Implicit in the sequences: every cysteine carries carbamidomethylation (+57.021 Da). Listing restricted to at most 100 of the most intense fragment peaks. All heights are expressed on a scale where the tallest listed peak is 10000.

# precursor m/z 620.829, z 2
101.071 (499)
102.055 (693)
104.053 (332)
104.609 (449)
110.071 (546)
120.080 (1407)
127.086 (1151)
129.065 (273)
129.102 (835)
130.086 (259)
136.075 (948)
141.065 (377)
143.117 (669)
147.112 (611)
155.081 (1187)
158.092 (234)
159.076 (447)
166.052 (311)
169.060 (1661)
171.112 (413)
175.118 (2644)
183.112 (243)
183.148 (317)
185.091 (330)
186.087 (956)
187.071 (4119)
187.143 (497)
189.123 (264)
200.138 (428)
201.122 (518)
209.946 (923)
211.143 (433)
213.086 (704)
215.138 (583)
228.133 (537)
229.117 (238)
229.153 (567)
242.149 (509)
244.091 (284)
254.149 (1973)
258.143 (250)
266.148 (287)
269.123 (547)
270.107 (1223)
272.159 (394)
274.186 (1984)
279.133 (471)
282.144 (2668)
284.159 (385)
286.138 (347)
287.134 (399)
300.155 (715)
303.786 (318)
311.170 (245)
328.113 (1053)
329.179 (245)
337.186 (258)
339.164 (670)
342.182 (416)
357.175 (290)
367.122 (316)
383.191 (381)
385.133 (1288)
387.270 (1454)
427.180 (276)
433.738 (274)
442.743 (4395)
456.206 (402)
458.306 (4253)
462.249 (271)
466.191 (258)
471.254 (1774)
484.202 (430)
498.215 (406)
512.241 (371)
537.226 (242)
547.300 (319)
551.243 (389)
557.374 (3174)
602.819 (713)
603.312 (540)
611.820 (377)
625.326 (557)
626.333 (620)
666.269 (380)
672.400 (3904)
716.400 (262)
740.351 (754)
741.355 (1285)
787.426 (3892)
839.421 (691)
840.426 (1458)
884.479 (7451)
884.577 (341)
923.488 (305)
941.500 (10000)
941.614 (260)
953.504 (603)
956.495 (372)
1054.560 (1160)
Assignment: EGLGPDDVAIVR - 99%
Elemental formula: C53H89N15O19
Calculated monoisotopic mass: 1239.6459 Da
Explained intensity: 69%
Cleavages seen: 10 of 11
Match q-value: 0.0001
Cleavage: one end was not made by the enzyme
Residues whose order the peaks leave open: E1-G2
Identified fragments: 941.500 -> y9, 884.479 -> y8, 442.743 -> y8²⁺, 458.306 -> y4, 187.071 -> b2, 672.400 -> y6, 787.426 -> y7, 557.374 -> y5, 282.144 -> b3-H2O, 175.118 -> y1, 274.186 -> y2, 471.254 -> y9²⁺, 169.060 -> b2-H2O, 387.270 -> y3, 385.133 -> internal GPDD, 270.107 -> internal GPD, 155.081 -> internal GP, 127.086 -> internal GP-CO, 328.113 -> internal PDD, 300.155 -> b3, 213.086 -> internal PD, 102.055 -> a1, 339.164 -> b4-H2O, 143.117 -> internal GL-CO, 228.133 -> internal GLG, 159.076 -> a2, 171.112 -> internal GL, 498.215 -> internal PDDVA, 272.159 -> a3, 551.243 -> b6-H2O, 383.191 -> internal LGPD, 666.269 -> b7-H2O, 611.820 -> prec-H2O²⁺, 286.138 -> internal DVA, 185.091 -> internal PD-CO, 547.300 -> y11-H2O²⁺, 923.488 -> y9-H2O, 357.175 -> b4, 427.180 -> internal PDDV, 433.738 -> y8-H2O²⁺, 462.249 -> y9-H2O²⁺, 329.179 -> a4, 158.092 -> y1-NH3

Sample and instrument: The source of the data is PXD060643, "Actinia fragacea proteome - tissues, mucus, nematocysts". The biological material was derived from Actinia fragacea. The sample: extract: SDT buffer protein extract, trypsin digest. Digestion enzyme: trypsin. Instrument and fragmentation method: Q Exactive HF, HCD.